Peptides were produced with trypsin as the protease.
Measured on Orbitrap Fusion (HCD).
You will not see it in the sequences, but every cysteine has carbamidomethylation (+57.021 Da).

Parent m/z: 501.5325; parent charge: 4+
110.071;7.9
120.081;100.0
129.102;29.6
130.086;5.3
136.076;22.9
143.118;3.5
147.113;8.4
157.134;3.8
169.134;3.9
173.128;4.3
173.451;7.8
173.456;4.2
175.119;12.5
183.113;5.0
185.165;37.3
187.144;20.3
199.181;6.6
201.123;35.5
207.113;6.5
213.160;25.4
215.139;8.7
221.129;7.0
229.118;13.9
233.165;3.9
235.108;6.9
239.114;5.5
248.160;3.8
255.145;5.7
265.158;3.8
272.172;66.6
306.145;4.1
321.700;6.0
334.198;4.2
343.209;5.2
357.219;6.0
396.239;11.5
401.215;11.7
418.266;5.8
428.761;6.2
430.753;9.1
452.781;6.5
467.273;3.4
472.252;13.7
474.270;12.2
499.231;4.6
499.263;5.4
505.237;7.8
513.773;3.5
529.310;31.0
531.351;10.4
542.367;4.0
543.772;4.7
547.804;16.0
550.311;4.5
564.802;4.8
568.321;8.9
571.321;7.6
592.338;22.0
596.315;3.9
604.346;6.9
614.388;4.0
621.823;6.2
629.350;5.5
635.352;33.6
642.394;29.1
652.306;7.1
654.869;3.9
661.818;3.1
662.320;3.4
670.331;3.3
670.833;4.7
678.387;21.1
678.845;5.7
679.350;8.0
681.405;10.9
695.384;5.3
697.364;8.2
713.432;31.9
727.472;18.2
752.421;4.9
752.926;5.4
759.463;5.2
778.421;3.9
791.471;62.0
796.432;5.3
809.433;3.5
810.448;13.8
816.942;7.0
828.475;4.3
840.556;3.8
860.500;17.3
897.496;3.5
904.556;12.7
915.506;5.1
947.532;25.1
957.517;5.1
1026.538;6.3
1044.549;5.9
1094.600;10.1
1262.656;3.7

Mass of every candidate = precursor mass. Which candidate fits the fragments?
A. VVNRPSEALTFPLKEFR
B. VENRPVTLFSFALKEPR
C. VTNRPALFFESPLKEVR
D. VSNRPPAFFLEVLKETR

Option B. How many b and y ions does each candidate match? 2 for A, 25 for B, 5 for C and 3 for D.

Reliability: secure
Peak identities:
- 175.119: y1
- 272.172: y2
- 401.215: y3
- 529.310: y4
- 265.158: y4^2
- 642.394: y5
- 321.700: y5^2
- 713.432: y6
- 357.219: y6^2
- 860.500: y7
- 430.753: y7^2
- 947.532: y8
- 474.270: y8^2
- 1094.600: y9
- 547.804: y9^2
- 604.346: y10^2
- 654.869: y11^2
- 752.926: y13^2
- 592.338: y15^3
- 635.352: y16^3
- 229.118: b2
- 499.263: b4
- 596.315: b5
- 695.384: b6
- 796.432: b7
- 255.145: y2-17
- 778.421: b7-18
- 201.123: a2
- 568.321: a5
- 187.144: internal-TL-28
- 207.113: internal-FS-28
- 215.139: internal-TL
- 235.108: internal-FS
- 306.145: internal-SFA
- 467.273: internal-NRPV
- 120.081: imm F